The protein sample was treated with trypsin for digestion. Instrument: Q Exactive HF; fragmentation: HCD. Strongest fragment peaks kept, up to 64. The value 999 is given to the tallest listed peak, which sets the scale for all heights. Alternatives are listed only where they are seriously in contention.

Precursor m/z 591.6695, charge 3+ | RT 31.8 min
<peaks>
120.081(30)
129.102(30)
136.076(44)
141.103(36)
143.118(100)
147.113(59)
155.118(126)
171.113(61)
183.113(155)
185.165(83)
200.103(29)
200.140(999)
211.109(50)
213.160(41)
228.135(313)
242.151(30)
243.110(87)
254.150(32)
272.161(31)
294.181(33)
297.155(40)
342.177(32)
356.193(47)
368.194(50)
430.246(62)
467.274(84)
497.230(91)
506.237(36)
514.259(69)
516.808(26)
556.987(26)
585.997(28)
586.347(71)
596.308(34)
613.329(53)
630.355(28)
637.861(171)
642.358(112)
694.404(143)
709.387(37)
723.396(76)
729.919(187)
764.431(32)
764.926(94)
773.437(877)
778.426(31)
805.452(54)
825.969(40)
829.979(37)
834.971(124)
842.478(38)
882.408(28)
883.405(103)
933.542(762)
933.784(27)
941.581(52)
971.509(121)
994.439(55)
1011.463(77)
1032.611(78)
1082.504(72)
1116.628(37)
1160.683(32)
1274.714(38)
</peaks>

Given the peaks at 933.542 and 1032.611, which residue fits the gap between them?
Between the peaks lies a gap of 99.069, matching valine (V), for which the residue mass is 99.068.

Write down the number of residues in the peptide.
15 amino acid residues.

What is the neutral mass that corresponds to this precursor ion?
Applying (m/z − 1.00728) × 3 yields 1771.987 Da.

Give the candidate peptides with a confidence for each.
NLSAINQVPLHRPWK - 0.99

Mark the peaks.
{"200.140": "a2", "773.437": "y13^2+", "933.542": "y7", "228.135": "b2", "729.919": "y12^2+", "637.861": "y10^2+", "694.404": "y11^2+", "764.926": "y13-NH3^2+", "243.110": "int(NQ)", "467.274": "y7^2+", "1032.611": "y8", "586.347": "y4", "430.246": "y3", "147.113": "y1", "613.329": "b6", "368.194": "b4-H2O", "211.109": "b2-NH3", "356.193": "int(INQ)", "297.155": "b3-H2O", "1274.714": "y10", "829.979": "y14^2+", "596.308": "b6-NH3", "342.177": "int(NQV)", "254.150": "int(LSA-H2O)", "764.431": "y13-H2O^2+", "272.161": "int(LSA)", "129.102": "y1-H2O", "585.997": "p-NH3^3+", "516.808": "y8^2+"}